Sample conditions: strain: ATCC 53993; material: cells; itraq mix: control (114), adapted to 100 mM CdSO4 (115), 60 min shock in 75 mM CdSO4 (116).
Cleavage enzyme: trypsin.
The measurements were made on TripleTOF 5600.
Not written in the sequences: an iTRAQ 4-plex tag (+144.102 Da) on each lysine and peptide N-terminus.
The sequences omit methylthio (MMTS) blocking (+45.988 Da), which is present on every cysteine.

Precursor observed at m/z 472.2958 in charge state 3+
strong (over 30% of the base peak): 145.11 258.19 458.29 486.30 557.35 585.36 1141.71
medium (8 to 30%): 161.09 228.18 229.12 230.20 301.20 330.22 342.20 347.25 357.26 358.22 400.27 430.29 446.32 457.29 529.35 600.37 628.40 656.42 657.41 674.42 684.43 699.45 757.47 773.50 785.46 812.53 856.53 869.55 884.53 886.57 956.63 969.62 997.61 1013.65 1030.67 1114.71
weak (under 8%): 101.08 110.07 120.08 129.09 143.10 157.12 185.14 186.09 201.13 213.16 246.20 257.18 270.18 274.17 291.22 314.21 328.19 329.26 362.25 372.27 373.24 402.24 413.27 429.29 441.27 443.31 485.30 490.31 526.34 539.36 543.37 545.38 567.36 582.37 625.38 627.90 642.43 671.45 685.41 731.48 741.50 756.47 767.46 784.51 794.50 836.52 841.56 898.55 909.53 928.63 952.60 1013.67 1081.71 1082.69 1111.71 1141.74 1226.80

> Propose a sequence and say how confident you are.
1) LVEVVKGQLAA: 99%

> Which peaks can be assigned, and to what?
whole tag	145.11
y2	161.09
a1	230.20
b1	258.19
y3	274.17
a2	329.26
b2	357.26
y4	402.24
internal-VKG	429.29
b3	486.30
internal-VKGQ	557.35
b4-H2O	567.36
b4	585.36
b9++	627.90
b5	684.43
a6	928.63
b6	956.63
b7	1013.67
b8	1141.71

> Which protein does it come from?
Large ribosomal subunit protein bL20 (rplT, B5EN54), residues 109 to 119.

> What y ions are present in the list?
y2, y3 and y4.

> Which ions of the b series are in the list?
b1, b2, b3, b4, b5, b6, b7, b8 and b9.

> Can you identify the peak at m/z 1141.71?
The peak at m/z 1141.71 is b8: the first 8 residues (LVEVVKGQ), charge 1+.